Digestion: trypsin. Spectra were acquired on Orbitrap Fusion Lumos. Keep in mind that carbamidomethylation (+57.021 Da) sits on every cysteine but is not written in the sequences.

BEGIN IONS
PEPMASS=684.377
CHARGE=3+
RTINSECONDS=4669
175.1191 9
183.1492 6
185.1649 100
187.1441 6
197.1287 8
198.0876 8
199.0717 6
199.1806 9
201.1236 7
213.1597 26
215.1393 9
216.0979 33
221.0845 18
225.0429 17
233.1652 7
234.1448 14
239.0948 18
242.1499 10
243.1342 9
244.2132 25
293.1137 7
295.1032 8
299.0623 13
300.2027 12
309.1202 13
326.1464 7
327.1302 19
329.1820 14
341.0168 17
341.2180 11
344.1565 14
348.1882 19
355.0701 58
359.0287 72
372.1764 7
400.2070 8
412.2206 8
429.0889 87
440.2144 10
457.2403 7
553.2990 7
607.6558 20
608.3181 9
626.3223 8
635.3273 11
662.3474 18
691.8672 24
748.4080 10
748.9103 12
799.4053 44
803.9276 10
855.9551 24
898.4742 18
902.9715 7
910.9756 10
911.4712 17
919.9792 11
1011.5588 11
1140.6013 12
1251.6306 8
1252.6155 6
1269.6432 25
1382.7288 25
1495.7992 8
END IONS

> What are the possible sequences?
VIQSQIIEELVHNSINSK
Probability: 99%

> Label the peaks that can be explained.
{"a2": 185.1649, "int. QS-H2O": 198.0876, "int. SI": 201.1236, "b2": 213.1597, "int. IE-CO": 215.1393, "int. QS": 216.0979, "y2": 234.1448, "int. IQ": 242.1499, "int. IE": 243.1342, "int. QSQ-H2O": 326.1464, "int. IQS": 329.1820, "b3": 341.2180, "int. QSQ": 344.1565, "y3": 348.1882, "int. IEE": 372.1764, "y7++": 400.2070, "int. IQSQ": 457.2403, "y11-H2O++": 626.3223, "y11++": 635.3273, "y6": 662.3474, "y12++": 691.8672, "y13++": 748.4080, "y13++ isotope": 748.9103, "y7": 799.4053, "y14-NH3++": 803.9276, "y15++": 855.9551, "y8": 898.4742, "y16-H2O++": 910.9756, "y16-NH3++": 911.4712, "y16++": 919.9792, "y9": 1011.5588, "y10": 1140.6013, "y11-H2O": 1251.6306, "y11-NH3": 1252.6155, "y11": 1269.6432, "y12": 1382.7288, "y13": 1495.7992}

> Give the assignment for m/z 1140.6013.
The peak at m/z 1140.6013 is assigned to y10, which represents the last 10 residues (ELVHNSINSK), charge 1+.

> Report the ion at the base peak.
m/z 185.1649, ion a2, the first 2 residues (VI), charge 1+, minus CO.

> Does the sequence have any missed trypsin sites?
No, none.